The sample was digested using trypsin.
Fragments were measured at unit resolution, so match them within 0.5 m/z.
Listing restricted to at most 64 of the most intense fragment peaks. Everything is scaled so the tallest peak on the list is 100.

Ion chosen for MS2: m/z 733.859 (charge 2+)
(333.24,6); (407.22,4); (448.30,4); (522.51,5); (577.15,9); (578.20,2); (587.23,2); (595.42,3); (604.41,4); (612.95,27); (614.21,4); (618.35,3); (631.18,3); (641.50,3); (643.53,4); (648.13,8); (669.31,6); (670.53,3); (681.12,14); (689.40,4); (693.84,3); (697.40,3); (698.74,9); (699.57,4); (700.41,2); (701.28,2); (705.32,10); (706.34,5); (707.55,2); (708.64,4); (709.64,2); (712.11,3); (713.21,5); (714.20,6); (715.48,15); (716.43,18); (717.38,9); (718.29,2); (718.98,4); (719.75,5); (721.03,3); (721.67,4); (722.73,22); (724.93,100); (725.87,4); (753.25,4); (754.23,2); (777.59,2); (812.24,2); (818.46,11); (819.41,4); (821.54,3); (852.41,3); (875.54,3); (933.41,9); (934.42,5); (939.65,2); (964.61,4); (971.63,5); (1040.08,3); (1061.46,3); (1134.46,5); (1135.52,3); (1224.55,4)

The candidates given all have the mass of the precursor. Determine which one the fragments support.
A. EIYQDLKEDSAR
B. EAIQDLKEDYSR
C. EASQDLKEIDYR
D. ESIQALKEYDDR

Result: A, EIYQDLKEDSAR. Totals of matched b and y ions: 11 for A, 3 for B, 1 for C and 2 for D.

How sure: secure
Peak identities: 333.24 (y_3+) | 448.30 (y_4+) | 577.15 (y_5+) | 578.20 (y_5+ M+1) | 612.95 (y_10++) | 631.18 (b_5-H2O+) | 669.31 (y_11++) | 705.32 (y_6+) | 706.34 (y_6+ M+1) | 724.93 (precursor-H2O++) | 818.46 (y_7+) | 819.41 (y_7+ M+1) | 933.41 (y_8+) | 934.42 (y_8+ M+1) | 1061.46 (y_9+) | 1134.46 (b_9+) | 1135.52 (b_9+ M+1) | 1224.55 (y_10+)